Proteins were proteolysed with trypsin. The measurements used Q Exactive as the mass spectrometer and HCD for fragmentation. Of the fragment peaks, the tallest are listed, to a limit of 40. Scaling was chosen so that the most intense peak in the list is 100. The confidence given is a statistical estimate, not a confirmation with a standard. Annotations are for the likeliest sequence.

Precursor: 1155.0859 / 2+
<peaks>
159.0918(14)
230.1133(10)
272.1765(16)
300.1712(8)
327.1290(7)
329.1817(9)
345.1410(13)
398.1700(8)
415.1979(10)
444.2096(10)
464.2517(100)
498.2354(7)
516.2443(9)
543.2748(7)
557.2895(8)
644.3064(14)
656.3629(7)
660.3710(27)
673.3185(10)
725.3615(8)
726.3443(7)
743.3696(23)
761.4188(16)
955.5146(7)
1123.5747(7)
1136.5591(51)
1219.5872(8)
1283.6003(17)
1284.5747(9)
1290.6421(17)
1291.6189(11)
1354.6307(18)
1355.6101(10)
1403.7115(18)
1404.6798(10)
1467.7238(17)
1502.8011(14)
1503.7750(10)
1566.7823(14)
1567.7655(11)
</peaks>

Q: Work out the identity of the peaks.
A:
y(4) 464.25
y(6) +PV 660.37
y(7) +T 761.42
y(10) +PYD 1136.56
y(11) +M[Oxidation] 1283.60
y(12) +A 1354.63
y(13) +L 1467.72
y(14) +V 1566.78
b(2) +WL 300.17
b(3) +D 415.20
b(4) +T 516.24
b(5) +Q 644.31
b(6) +V 743.37
b(8) +VL 955.51
y(12)-CH4SO 1290.64
y(13)-CH4SO 1403.71
b(4)-H2O 498.24
b(6)-H2O 725.36
b(6)-NH3 726.34
a(2) 272.18
int. TQ 230.11
int. DTQ-H2O 327.13
int. TQV 329.18
int. DTQ 345.14
int. DTQV 444.21
int. PYDTPV 673.32
Imm-W 159.09

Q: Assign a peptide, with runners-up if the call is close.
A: WLDTQVVLAM[Oxidation]PYDTPVPGYK
Certainty: 0.99